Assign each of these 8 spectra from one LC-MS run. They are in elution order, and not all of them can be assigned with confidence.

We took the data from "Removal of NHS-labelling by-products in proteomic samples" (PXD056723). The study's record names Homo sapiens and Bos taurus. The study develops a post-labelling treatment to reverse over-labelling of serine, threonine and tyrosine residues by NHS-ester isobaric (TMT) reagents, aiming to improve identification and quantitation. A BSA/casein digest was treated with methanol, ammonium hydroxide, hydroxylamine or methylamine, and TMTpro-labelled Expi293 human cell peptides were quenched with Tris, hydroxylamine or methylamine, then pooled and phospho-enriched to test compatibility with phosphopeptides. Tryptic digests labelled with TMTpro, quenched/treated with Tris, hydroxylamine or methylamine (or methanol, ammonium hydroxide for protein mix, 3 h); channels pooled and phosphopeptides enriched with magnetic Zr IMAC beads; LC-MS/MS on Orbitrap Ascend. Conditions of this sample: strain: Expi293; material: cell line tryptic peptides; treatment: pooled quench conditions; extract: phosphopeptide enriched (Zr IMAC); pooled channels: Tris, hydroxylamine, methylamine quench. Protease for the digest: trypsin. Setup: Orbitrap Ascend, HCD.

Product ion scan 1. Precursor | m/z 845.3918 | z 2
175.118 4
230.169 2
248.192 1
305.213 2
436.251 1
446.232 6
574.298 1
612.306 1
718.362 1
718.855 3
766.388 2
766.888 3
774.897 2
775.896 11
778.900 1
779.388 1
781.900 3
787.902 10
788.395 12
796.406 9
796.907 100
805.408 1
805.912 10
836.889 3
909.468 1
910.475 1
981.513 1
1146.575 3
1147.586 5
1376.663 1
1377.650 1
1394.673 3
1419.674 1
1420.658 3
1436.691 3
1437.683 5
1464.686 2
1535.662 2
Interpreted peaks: y1 +R 175.118, y4 +PSS 446.232, b1 +[+304.2071]-M 436.251, b5 909.468, y6-98 612.306, b8-98 1146.575, p-98(2+) 796.406, p-17(2+) 836.889, whole tag 305.213, b5 iso1 910.475
Call: [+304.2071]-MTSERAPS[+79.9663]PSSR (0.85)

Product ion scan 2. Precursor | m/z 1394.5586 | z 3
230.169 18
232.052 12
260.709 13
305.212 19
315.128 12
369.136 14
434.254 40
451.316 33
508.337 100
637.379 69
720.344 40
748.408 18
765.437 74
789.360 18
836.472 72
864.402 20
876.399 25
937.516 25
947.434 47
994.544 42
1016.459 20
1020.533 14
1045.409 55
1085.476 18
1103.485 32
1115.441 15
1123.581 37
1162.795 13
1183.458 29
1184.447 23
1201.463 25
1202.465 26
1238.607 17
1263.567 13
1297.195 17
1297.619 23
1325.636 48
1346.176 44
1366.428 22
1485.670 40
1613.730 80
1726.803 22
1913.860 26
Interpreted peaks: y1 +K[+304.2071] 451.316, y2 +G 508.337, y3 +E 637.379, y4 +Q 765.437, y5 +A 836.472, y6 +T 937.516, y7 +G 994.544, y8 +E 1123.581, y9 +D 1238.607, y10 +S 1325.636, y11 +C[+57.0215] 1485.670, y13 +GA 1613.730, y14 +I 1726.803, b1 +[+304.2071]-E 434.254, b5 720.344, b8 +S[+79.9663]SA 1045.409, y4-17 748.408, b6-98 789.360, b7-98 876.399, b8-98 947.434, b10-98 1201.463, EQG internal 315.128, whole tag 305.212, b10-98 iso1 1202.465
Call: [+304.2071]-EGGGDS[+79.9663]SASS[+79.9663]PTEEEQEQGEIGAC[+57.0215]SDEGTAQEGK[+304.2071] (0.55); [+304.2071]-EGGGDSS[+79.9663]ASS[+79.9663]PTEEEQEQGEIGAC[+57.0215]SDEGTAQEGK[+304.2071] (0.25); [+304.2071]-EGGGDS[+79.9663]SAS[+79.9663]SPTEEEQEQGEIGAC[+57.0215]SDEGTAQEGK[+304.2071] (0.10)

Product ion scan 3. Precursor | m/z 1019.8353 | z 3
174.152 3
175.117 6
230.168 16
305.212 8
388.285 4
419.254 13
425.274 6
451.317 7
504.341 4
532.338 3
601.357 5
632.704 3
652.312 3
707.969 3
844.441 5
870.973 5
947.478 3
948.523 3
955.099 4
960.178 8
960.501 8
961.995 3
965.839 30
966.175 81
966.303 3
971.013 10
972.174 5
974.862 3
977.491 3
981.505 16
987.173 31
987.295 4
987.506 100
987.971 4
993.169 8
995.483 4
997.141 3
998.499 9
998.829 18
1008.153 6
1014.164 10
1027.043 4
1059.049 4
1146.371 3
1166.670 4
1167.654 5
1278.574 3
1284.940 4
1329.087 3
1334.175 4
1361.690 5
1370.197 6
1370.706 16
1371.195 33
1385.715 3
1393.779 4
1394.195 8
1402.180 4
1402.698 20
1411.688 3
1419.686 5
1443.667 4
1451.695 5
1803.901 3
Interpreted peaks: y1 +K[+304.2071] 451.317, y4(2+) +ELR 425.274, y7 +TSE 1166.670, y9 +NL 1393.779, b1 +[+304.2071]-N 419.254, b2 +I 532.338, b3-98 601.357, b5-98 844.441, a2 504.341, p-98(3+) 987.173, p-64(3+) 998.499, p-17(3+) 1014.164, whole tag 305.212, p-98(3+) iso1 987.506, p-64(3+) iso1 998.829
Call: [+304.2071]-NIS[+79.9663]QDM[+15.9949]TQTSGTNLTSEELRK[+304.2071] (0.85)

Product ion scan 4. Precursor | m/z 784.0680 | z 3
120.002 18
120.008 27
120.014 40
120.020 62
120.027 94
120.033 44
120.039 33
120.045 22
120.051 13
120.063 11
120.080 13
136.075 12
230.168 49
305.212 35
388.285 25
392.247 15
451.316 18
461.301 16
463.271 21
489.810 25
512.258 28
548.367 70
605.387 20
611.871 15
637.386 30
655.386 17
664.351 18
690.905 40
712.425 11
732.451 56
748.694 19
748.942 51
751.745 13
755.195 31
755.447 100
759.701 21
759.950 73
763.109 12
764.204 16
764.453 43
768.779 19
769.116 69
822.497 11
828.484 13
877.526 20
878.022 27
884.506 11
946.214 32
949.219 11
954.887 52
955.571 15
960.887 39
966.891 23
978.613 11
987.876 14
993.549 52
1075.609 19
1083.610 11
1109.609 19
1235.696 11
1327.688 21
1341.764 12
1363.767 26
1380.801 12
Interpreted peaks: y1 +K[+304.2071] 451.316, y3 +PG 605.387, y7(2+) 512.258, b9 1327.688, b9(2+) 664.351, y6-98 828.484, y7-98(2+) 463.271, imm(Y) 136.075, whole tag 305.212
Call: [+304.2071]-RAM[+15.9949]LDSGIYPPGS[+79.9663]PGK[+304.2071] (0.80); [+304.2071]-RAM[+15.9949]LDSGIYPPGS[+79.9663]GPK[+304.2071] (0.10)

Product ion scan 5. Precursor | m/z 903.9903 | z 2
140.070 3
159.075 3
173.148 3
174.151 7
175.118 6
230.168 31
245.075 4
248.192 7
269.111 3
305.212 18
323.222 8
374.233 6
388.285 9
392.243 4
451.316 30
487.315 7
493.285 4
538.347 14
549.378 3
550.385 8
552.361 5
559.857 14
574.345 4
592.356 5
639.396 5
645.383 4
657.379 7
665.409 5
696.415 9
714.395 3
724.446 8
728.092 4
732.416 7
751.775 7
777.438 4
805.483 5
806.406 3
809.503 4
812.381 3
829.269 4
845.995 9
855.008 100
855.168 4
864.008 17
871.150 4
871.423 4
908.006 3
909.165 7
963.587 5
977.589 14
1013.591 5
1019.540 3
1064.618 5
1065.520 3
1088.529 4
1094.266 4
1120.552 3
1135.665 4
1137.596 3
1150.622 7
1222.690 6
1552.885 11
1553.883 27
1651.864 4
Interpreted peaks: y1 +K[+304.2071] 451.316, y2 +T 552.361, y3 +S 639.396, y4 +G 696.415, y5 +L 809.503, y7 +PA 977.589, y8 +S 1064.618, y9 +A 1135.665, y10 +S 1222.690, b2-98 487.315, b3-98 574.345, b4-98 645.383, b5-98 732.416, b5-18 812.381, b8-98 1013.591, p-98(2+) 855.008, whole tag 305.212
Call: [+304.2071]-S[+79.9663]LSASPALGSTK[+304.2071] (0.90); [+304.2071]-SLS[+79.9663]ASPALGSTK[+304.2071] (0.05)

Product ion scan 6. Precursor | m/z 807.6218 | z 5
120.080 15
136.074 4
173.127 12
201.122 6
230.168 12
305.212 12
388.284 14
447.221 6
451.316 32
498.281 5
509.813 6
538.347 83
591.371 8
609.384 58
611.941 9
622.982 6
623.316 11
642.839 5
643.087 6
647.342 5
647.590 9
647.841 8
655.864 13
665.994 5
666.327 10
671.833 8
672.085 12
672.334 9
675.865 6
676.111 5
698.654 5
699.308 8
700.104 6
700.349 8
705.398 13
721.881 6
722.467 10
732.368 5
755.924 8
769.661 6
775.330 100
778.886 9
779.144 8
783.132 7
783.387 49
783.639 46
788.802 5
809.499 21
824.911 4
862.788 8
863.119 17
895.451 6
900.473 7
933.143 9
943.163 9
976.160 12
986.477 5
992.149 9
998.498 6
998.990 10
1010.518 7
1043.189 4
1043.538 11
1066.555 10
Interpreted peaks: y1 +K[+304.2071] 451.316, y2 +S 538.347, y3 +A 609.384, y4 +L 722.467, y5 +S 809.499, b4(2+) 509.813, b6(2+) +YE 655.864, b7(2+) +V 705.398, b8(2+) +T 755.924, b13(3+) 698.654, b16(3+) +TGK[+304.2071] 895.451, b17(3+) +L 933.143, y3-18 591.371, b13-98(2+) 998.498, imm(Y) 136.074, whole tag 305.212
Call: [+304.2071]-SK[+304.2071]GHYEVTGS[+79.9663]DDETGK[+304.2071]LQGSGVSLASK[+304.2071] (0.55); [+304.2071]-SK[+304.2071]GHYEVTGSDDETGK[+304.2071]LQGS[+79.9663]GVSLASK[+304.2071] (0.25); [+304.2071]-SK[+304.2071]GHYEVTGSDDET[+79.9663]GK[+304.2071]LQGSGVSLASK[+304.2071] (0.05)

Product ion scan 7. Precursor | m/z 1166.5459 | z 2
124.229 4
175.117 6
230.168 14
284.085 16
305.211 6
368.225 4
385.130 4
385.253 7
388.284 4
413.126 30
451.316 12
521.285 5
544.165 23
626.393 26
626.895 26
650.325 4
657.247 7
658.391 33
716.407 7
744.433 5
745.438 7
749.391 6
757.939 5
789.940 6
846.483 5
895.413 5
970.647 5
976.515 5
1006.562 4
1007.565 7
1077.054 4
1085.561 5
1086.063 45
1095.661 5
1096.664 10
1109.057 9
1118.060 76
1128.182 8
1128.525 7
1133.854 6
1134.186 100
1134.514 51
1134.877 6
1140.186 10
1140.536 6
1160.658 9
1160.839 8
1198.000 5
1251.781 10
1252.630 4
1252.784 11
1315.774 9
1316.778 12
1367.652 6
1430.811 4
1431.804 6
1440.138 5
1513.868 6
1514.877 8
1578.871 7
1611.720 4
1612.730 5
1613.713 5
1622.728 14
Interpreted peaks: y1 +K[+304.2071] 451.316, y3 +SK[+304.2071] 970.647, y6 +PTM[+15.9949] 1315.774, y7 +D 1430.811, b3-98 284.085, b4-98 413.126, b5-98 544.165, b6-98 657.247, y6 iso1 1316.778, y7 iso1 1431.804
Call: [+42.0106]-S[+79.9663]GDEMIFDPTM[+15.9949]SK[+304.2071]K[+304.2071] (0.90)

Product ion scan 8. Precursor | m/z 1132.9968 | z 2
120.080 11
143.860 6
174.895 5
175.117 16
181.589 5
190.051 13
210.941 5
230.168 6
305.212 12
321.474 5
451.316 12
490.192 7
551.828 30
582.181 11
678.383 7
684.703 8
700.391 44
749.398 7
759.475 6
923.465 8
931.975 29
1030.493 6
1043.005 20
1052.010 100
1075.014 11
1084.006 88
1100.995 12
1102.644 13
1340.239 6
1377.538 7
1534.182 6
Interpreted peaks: y1 +R 175.117, y6 759.475, y9 +TEL 1102.644, y9(2+) 551.828, b1 +[+42.0106]-M[+15.9949] 190.051, b4 +DNY 582.181, y12-98(2+) 700.391, y16-98(2+) 931.975, p-98(2+) 1084.006, p-64(2+) 1100.995
Call: [+42.0106]-M[+15.9949]DNYADLS[+79.9663]DTELTTLLRR (0.90)